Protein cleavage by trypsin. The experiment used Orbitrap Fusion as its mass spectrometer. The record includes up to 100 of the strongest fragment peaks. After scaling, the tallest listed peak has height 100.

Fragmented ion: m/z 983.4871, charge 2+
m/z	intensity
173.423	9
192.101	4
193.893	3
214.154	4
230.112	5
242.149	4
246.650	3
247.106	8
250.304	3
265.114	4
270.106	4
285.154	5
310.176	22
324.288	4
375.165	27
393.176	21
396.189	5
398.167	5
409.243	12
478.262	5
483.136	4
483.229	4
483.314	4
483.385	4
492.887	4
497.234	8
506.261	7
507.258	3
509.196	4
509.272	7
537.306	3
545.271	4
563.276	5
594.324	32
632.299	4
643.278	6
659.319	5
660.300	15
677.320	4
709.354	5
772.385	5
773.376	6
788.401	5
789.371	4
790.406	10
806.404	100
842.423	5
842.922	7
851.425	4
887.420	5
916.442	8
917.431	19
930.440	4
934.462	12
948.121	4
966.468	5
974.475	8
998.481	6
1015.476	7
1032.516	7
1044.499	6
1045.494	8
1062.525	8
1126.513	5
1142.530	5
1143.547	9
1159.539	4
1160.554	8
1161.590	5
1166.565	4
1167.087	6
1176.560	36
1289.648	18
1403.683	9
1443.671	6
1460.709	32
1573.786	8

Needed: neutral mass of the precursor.
The calculation (m/z − 1.00728) × 2 returns 1964.960 Da.

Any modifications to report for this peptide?
No, none to report.

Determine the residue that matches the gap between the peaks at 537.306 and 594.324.
Gap of 57.018 observed, consistent with residue mass 57.021 for glycine (G).

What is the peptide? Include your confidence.
YTQLGNLNQQPDGQVYK
Conf.: confident

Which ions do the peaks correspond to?
214.154 internal QL-CO; 230.112 internal TQ; 242.149 internal QL; 247.106 b2-H2O; 265.114 b2; 270.106 internal PDG; 285.154 internal LGN; 310.176 y2; 375.165 b3-H2O; 393.176 b3; 398.167 internal QPDG; 409.243 y3; 478.262 a4; 497.234 internal PDGQV; 506.261 b4; 537.306 y4; 545.271 b5-H2O; 563.276 b5; 594.324 y5; 659.319 b6-H2O; 660.300 b6-NH3; 677.320 b6; 709.354 y6; 772.385 b7-H2O; 773.376 b7-NH3; 788.401 y7-H2O; 789.371 y7-NH3; 790.406 b7; 806.404 y7; 842.423 y15-H2O²⁺; 842.922 y15-NH3²⁺; 851.425 y15²⁺; 887.420 b8-NH3; 916.442 y8-H2O; 917.431 y8-NH3; 934.462 y8; 974.475 prec-H2O²⁺; 1015.476 b9-NH3; 1032.516 b9; 1044.499 y9-H2O; 1045.494 y9-NH3; 1062.525 y9; 1143.547 b10-NH3; 1159.539 y10-NH3; 1160.554 b10; 1176.560 y10; 1289.648 y11; 1403.683 y12; 1443.671 y13-NH3; 1460.709 y13; 1573.786 y14

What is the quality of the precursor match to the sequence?
The error is +0.2 ppm, given a calculated m/z of 983.4869.

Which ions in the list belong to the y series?
y2, y3, y4, y5, y6, y7, y8, y9, y10, y11, y12, y13, y14 and y15.